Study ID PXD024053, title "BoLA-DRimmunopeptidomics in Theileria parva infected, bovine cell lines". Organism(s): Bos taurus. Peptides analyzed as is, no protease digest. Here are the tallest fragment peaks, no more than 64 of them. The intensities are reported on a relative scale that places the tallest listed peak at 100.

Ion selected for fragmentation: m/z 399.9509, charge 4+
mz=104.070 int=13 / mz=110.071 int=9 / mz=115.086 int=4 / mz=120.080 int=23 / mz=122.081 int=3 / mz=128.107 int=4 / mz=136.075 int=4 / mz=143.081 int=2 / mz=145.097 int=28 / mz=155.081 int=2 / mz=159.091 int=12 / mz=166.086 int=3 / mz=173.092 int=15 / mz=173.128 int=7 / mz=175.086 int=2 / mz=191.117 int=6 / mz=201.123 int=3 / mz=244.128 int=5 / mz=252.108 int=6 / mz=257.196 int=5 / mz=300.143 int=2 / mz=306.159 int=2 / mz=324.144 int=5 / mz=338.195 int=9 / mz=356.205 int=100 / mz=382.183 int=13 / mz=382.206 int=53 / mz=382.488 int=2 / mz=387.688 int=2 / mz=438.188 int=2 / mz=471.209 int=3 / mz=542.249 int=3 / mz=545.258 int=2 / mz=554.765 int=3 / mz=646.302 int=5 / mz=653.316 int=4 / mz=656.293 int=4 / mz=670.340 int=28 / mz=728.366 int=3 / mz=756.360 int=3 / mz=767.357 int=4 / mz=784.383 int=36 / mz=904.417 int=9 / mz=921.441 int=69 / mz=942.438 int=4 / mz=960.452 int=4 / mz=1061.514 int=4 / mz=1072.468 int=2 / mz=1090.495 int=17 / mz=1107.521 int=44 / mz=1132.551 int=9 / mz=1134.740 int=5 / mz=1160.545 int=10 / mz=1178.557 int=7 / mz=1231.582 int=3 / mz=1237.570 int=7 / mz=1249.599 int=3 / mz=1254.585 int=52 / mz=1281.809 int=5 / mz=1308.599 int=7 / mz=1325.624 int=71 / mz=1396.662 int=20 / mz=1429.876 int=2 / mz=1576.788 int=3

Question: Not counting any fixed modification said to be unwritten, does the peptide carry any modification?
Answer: Modifications to report: none.

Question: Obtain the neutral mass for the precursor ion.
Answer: 1595.774 Da, the result of (m/z minus 1.00728) times 4.

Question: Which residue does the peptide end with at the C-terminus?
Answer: Phenylalanine, i.e. F.

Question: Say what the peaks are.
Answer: [(110.07, "imm. H"), (115.09, "int. AA-CO"), (120.08, "imm. F"), (143.08, "int. AA"), (145.10, "int. TA-CO"), (155.08, "int. TA-H2O"), (159.09, "imm. W"), (166.09, "y1"), (173.09, "int. TA"), (173.13, "a2"), (201.12, "b2"), (244.13, "int. TAA"), (252.11, "int. HN"), (324.14, "int. WH"), (438.19, "int. WHN"), (471.21, "int. FWH"), (542.25, "int. AFWH"), (653.32, "y5-NH3"), (670.34, "y5"), (767.36, "y6-NH3"), (784.38, "y6"), (904.42, "y7-NH3"), (921.44, "y7"), (1090.50, "y8-NH3"), (1107.52, "y8"), (1237.57, "y9-NH3"), (1254.59, "y9"), (1308.60, "y10-NH3"), (1325.62, "y10"), (1396.66, "y11")]

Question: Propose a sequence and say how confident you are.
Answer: VTAAFWHNPRNHF, probability 99%

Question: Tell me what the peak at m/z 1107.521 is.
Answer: At m/z 1107.521 the ion is y8, which denotes the last 8 residues (WHNPRNHF), charge 1+.